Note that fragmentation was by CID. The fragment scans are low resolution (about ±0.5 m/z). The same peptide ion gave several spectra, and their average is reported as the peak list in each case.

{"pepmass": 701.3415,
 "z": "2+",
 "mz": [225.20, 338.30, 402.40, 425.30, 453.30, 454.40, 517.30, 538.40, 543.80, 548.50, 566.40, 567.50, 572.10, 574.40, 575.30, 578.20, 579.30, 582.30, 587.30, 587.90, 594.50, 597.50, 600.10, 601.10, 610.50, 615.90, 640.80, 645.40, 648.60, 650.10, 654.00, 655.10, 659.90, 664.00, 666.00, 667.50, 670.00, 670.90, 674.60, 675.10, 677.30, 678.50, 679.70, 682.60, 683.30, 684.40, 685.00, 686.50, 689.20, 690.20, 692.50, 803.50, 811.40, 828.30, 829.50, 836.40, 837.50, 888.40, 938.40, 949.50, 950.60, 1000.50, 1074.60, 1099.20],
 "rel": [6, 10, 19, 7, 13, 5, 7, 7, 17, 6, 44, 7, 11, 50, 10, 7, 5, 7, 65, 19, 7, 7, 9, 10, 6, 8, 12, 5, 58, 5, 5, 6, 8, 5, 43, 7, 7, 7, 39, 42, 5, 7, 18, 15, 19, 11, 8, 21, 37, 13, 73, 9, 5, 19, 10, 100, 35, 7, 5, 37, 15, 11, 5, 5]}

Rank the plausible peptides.
IDSHIFDGDVQR
Confidence in the match: firm, 99%
Other candidates: nothing close

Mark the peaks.
402.40 (y3) | 425.30 (a4) | 453.30 (b4) | 454.40 (b4 iso1) | 517.30 (y4) | 538.40 (a5) | 543.80 (y9^2) | 548.50 (b5-18) | 566.40 (b5) | 567.50 (b5 iso1) | 574.40 (y5) | 575.30 (y5 iso1) | 587.30 (y10^2) | 689.20 (y6) | 690.20 (y6 iso1) | 692.50 (p-18^2) | 828.30 (b7) | 836.40 (y7) | 837.50 (y7 iso1) | 949.50 (y8) | 950.60 (y8 iso1) | 1000.50 (b9)

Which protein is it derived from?
U3 small nucleolar RNA-associated protein 10 (utp10, O60179), residues 779 to 790.

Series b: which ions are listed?
b4, b5, b7 and b9.

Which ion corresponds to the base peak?
It is y7 at m/z 836.40: the last 7 residues (FDGDVQR), charge 1+.

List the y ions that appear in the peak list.
y3, y4, y5, y6, y7, y8, y9 and y10.